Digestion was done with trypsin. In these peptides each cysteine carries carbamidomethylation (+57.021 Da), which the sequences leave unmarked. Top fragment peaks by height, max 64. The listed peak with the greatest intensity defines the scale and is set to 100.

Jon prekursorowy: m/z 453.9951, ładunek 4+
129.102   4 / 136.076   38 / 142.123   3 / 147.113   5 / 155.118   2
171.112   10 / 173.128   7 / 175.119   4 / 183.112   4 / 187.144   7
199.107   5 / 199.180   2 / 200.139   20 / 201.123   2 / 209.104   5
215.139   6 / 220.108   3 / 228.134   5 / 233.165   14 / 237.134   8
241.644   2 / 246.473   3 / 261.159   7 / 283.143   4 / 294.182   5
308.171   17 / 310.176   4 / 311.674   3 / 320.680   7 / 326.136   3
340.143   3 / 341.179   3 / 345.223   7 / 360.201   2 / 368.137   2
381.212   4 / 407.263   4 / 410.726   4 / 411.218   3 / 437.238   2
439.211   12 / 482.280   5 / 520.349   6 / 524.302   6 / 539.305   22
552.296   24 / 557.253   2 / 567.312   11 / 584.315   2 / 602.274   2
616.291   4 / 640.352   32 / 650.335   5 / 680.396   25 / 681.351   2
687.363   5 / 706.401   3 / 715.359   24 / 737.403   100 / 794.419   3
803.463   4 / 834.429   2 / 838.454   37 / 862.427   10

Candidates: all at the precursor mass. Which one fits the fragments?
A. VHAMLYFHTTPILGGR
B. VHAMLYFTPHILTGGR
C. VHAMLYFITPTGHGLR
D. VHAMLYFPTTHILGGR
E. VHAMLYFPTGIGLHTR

C, that is, VHAMLYFITPTGHGLR. b and y ion matches: 8 for A, 8 for B, 17 for C, 8 for D and 8 for E.

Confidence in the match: 99%
What each peak is: 136.076 (imm. Y) | 171.112 (internal GL) | 175.119 (y1) | 187.144 (internal IT-CO) | 199.107 (internal TP) | 209.104 (internal HA) | 215.139 (internal IT) | 220.108 (b4^2) | 233.165 (internal FI-CO) | 237.134 (b2) | 241.644 (y4^2) | 246.473 (y7^3) | 261.159 (internal FI) | 308.171 (b3) | 311.674 (y6-H2O^2) | 320.680 (y6^2) | 340.143 (internal HAM) | 345.223 (y3) | 360.201 (y7-H2O^2) | 410.726 (y8-H2O^2) | 411.218 (y8-NH3^2) | 439.211 (b4) | 482.280 (y4) | 524.302 (a5) | 539.305 (y5) | 552.296 (b5) | 640.352 (y6) | 687.363 (a6) | 715.359 (b6) | 737.403 (y7) | 834.429 (a7) | 838.454 (y8) | 862.427 (b7)